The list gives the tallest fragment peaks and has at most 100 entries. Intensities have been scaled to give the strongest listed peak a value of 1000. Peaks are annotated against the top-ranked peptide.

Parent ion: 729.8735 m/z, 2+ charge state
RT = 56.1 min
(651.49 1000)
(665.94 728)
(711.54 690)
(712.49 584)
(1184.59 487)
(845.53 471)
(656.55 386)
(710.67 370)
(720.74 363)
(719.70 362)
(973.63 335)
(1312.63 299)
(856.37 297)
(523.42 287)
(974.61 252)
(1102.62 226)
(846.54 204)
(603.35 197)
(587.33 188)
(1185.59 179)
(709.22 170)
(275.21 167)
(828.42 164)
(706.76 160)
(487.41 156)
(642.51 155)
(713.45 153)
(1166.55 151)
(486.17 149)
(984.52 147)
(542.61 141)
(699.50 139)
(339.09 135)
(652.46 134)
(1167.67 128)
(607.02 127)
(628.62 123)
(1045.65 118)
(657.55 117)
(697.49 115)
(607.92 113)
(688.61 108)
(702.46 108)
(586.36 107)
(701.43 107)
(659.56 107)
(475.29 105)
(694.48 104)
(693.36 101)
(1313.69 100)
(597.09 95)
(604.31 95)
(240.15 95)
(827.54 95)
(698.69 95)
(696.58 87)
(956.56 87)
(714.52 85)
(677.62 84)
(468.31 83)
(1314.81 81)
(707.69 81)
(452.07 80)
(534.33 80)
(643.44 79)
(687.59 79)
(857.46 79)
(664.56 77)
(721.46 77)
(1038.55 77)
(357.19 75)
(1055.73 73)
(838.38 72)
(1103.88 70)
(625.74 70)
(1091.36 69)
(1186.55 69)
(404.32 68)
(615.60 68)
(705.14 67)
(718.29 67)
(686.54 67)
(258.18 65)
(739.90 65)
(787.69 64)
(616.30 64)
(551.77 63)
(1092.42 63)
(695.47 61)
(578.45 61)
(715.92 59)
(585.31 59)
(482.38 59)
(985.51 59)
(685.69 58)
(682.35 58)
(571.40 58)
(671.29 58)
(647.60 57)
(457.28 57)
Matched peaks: 275.21: y2 +KK, 404.32: y3 +E, 475.29: y4 +A, 603.35: y5 +Q, 845.53: y7 +LE, 973.63: y8 +K, 487.41: y8 2+, 1102.62: y9 +E, 651.49: y11 2+ +AQ, 357.19: b3 +(fo)-EAQ, 486.17: b4 +E, 856.37: b7 +KLE, 984.52: b8 +Q, 1184.59: b10 +AE, 1312.63: b11 +K, 258.18: y2-NH3, 457.28: y4-H2O, 585.31: y5-H2O, 956.56: y8-NH3, 339.09: b3-H2O, 838.38: b7-H2O, 1038.55: b9-NH3, 1166.55: b10-H2O, 586.36: y5-NH3 or a5, 828.42: y7-NH3 or a7, 720.74: prec-H2O 2+, 604.31: y5 M+1, 846.54: y7 M+1, 857.46: b7 M+1, 974.61: y8 M+1, 985.51: b8 M+1, 1167.67: b10-H2O M+1, 1185.59: b10 M+1, 1313.69: b11 M+1
Potential peptides:
- (fo)-EAQEKLEQAEKK (confidence 85%)
Modifications: formylation on the N-terminus; Theoretical neutral mass: 1457.7362 Da; Mass error: -2.6 ppm; Bond coverage: 9 of 11; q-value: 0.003; Organism: Homo sapiens; Residues whose order the peaks leave open: A2-Q3, L6-E7

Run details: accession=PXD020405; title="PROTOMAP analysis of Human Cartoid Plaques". Biological source: Homo sapiens. Sample conditions: material: carotid atherosclerotic plaque tissue; clinical group: carotid atherosclerosis; method: SDS-PAGE in-gel tryptic digest, label-free LC-MS/MS; fraction: gel band 14. The sample was digested using trypsin. Precursor fragmentation: CID. Low-resolution MS/MS; allow 0.5 m/z on fragment masses.